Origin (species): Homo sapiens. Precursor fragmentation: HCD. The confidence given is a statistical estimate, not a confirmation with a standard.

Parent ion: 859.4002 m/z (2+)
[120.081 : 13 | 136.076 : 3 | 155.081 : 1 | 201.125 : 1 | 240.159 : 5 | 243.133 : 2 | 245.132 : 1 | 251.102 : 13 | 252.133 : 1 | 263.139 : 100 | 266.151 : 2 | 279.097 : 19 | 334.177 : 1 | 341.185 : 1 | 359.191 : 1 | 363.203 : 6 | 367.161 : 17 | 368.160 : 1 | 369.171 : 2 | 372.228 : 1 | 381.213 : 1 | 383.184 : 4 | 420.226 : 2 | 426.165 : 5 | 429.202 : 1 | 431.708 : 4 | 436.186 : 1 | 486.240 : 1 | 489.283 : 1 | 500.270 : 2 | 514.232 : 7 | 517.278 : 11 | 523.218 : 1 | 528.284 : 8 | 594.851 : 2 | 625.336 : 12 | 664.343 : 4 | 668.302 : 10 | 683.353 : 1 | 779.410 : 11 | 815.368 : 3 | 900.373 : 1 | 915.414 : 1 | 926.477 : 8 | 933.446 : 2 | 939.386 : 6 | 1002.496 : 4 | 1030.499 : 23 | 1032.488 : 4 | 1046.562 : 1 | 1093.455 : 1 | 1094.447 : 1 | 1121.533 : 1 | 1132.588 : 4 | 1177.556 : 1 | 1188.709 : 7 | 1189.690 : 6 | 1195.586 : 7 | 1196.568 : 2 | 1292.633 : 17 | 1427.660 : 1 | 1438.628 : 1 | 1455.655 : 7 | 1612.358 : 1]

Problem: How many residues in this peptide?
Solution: The peptide has 16 residues.

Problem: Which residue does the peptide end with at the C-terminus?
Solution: Phenylalanine, symbol F.

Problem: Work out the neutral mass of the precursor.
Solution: From (m/z − 1.00728) × 2 we get 1716.786 Da.

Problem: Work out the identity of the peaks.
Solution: immonium F at 120.081, immonium Y at 136.076, int(PG) at 155.081, a2 at 251.102, int(PPG) at 252.133, y2 at 263.139, int(PPA) at 266.151, b2 at 279.097, y3 at 334.177, int(PPPA) at 363.203, int(PPGD) at 367.161, b3 at 426.165, int(PPGDF) at 514.232, int(PGPPPA) at 517.278, b4 at 523.218, y5 at 528.284, y6 at 625.336, y8 at 779.410, y9 at 926.477, b8 at 939.386, b10 at 1093.455, y12-H2O at 1177.556, y12 at 1195.586, y13 at 1292.633, a14 at 1427.660, b14 at 1455.655

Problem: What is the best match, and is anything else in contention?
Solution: DYFPPGDFPGPPPAPF
Probability correct: 99%
Alternatives: none

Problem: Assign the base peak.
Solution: The ion observed at m/z 263.139 is y2. It represents the last 2 residues (PF), charge 1+.